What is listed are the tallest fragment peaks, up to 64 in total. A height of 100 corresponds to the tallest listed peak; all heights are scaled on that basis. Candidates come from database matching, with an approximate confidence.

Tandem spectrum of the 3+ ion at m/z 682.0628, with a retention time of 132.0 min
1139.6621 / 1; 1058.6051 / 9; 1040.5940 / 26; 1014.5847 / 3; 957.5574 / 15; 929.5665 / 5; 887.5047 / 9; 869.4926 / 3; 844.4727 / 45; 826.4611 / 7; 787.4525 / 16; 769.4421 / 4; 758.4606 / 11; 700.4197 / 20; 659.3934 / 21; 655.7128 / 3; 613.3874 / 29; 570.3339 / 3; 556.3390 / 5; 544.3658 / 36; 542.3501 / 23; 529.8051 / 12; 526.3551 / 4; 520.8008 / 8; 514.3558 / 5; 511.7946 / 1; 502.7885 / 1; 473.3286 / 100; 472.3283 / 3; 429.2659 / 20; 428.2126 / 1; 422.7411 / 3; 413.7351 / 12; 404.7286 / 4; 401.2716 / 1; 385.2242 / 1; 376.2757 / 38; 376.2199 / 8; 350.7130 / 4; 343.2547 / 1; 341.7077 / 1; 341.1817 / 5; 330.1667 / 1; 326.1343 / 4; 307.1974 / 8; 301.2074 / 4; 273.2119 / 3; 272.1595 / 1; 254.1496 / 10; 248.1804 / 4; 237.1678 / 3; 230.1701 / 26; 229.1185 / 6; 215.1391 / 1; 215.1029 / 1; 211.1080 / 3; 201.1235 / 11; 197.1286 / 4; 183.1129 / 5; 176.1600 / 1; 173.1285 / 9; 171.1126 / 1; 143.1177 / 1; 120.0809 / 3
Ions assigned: [(376.2757, "y1"), (473.3286, "y2"), (237.1678, "y2(2+)"), (544.3658, "y3"), (659.3934, "y4"), (758.4606, "y5"), (887.5047, "y6"), (301.2074, "b1"), (429.2659, "b2"), (542.3501, "b3"), (613.3874, "b4"), (700.4197, "b5"), (787.4525, "b6"), (844.4727, "b7"), (957.5574, "b8"), (1058.6051, "b9"), (526.3551, "y3-H2O"), (869.4926, "y6-H2O"), (769.4421, "b6-H2O"), (826.4611, "b7-H2O"), (1040.5940, "b9-H2O"), (1139.6621, "b10-H2O"), (273.2119, "a1"), (401.2716, "a2"), (514.3558, "a3"), (929.5665, "a8"), (143.1177, "internal GL-CO"), (171.1126, "internal GL"), (173.1285, "internal TV-CO"), (183.1129, "internal TV-H2O"), (197.1286, "internal LT-H2O"), (201.1235, "internal TV"), (211.1080, "internal VE-H2O"), (215.1029, "internal VD"), (215.1391, "internal LT"), (229.1185, "internal VE"), (254.1496, "internal IAS-H2O"), (272.1595, "internal IAS"), (330.1667, "internal TVE"), (230.1701, "tag ion")]
Peptide matches: {"[TMT6plex]-AQIASSGLTVEVDAPK[TMT6plex]": "99%"}
Mods: a TMT 6/10/11-plex tag on the N-terminus and a TMT 6/10/11-plex tag on K16; Chemical formula: C84[13C]8H156N20[15N]2O29; Monoisotopic mass: 2043.1618 Da; Mass error: +2.3 ppm; Backbone bonds with an ion: 15 of 15; From protein: Keratin, type I cytoskeletal 18 (KRT18, P05783); Residues: 226-241; Precursor neutral mass: 2043.167 Da; Residues whose order the peaks leave open: none

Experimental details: Origin (species): Homo sapiens. Recorded for this sample: material: lung tissue; clinical group: never-smoker lung adenocarcinoma without EGFR or ALK alteration; extract: tryptic peptides, high-pH reversed-phase fraction, global proteome; fraction: 12. Cleaved with trypsin. Instrument: Q Exactive (fragmentation by HCD).